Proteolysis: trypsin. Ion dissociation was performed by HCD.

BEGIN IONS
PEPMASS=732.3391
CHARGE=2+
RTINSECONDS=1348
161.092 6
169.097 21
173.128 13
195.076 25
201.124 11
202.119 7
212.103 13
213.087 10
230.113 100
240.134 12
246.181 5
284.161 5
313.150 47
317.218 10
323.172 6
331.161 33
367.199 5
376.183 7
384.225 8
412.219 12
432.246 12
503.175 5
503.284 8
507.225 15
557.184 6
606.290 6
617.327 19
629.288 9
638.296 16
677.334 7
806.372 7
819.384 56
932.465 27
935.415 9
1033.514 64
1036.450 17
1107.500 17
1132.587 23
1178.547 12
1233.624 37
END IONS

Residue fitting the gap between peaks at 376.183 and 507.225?
The observed gap, 131.042, agrees with the residue mass of methionine (M), 131.040.

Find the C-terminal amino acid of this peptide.
Lysine (K)

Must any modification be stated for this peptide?
Nope.

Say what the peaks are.
376.183 y3; 507.225 y4; 606.290 y5; 677.334 y6; 806.372 y7; 935.415 y8; 1036.450 y9; 1107.500 y10; 1178.547 y11; 638.296 y12++; 629.288 y12-H2O++; 161.092 a2

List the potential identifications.
STPAATEEAVMNDK, probability 0.99

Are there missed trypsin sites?
No, none.

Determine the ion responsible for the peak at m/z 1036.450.
The signal at m/z 1036.450 is annotated y9: the last 9 residues (TEEAVMNDK), charge 1+.

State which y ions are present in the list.
y3, y4, y5, y6, y7, y8, y9, y10, y11 and y12.